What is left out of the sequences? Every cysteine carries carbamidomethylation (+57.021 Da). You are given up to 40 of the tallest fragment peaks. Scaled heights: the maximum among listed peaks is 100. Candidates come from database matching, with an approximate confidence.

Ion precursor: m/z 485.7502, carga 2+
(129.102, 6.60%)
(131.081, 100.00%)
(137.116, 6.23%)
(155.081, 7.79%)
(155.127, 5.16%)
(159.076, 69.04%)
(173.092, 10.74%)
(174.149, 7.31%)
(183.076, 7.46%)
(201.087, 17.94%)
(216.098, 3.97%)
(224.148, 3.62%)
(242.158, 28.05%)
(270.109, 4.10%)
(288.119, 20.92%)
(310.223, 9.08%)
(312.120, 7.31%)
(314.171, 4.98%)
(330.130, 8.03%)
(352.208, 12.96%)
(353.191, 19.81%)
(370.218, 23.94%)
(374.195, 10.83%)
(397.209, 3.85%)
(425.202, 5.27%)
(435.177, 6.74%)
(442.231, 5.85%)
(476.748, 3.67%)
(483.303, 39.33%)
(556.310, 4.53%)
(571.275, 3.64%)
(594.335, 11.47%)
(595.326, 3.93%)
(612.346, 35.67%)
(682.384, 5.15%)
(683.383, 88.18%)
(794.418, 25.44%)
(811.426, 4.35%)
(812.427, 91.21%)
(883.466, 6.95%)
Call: SAEAELQSK[Label:13C(6)15N(2)]
Assignment confidence: 0.99
Other candidates: -
Molecular formula: C33[13C]6H67N9[15N]2O17
Theoretical neutral mass: 969.4858 Da
Mass error: +0.0 ppm
Intensity explained: 89%
Backbone bonds with an ion: 8 of 8
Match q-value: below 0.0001
Protein's organism: Homo sapiens
Measured neutral mass: 969.486 Da
Residues the ladder does not order: none
Explained peaks: 131.081 is a2, 137.116 is y1-H2O, 155.127 is y1, 159.076 is b2, 173.092 is AE-CO internal, 183.076 is AE-H2O internal, 201.087 is AE internal, 216.098 is QS internal, 224.148 is y2-H2O, 242.158 is y2, 270.109 is b3-H2O, 288.119 is b3, 312.120 is EAE-H2O internal, 314.171 is AEL internal, 330.130 is EAE internal, 352.208 is y3-H2O, 353.191 is y3-NH3, 370.218 is y3, 442.231 is y8^2+, 476.748 is precursor-H2O^2+, 483.303 is y4, 594.335 is y5-H2O, 612.346 is y5, 683.383 is y6, 794.418 is y7-H2O, 812.427 is y7, 883.466 is y8

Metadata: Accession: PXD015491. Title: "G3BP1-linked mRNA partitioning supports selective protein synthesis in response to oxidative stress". Organism(s): Homo sapiens. The study asks how the stress granule nucleator G3BP1 partitions mRNAs and proteins under arsenite-induced oxidative stress in prostate cancer PC-3 cells. For proteomics, APEX proximity labelling compared heavy SILAC cells expressing APEX-G3BP1 with light SILAC cells expressing empty APEX vector, with or without arsenite. Biotinylated proteins were pulled down with streptavidin and the light and heavy samples were mixed per run. Experimental condition: strain: PC-3; material: cells; extract: streptavidin pull-down of APEX-biotinylated proteins; silac mix: light empty-vector APEX control and heavy APEX-G3BP1. The sample was digested using trypsin. The instrument was Orbitrap Fusion Lumos, and the fragmentation method was HCD.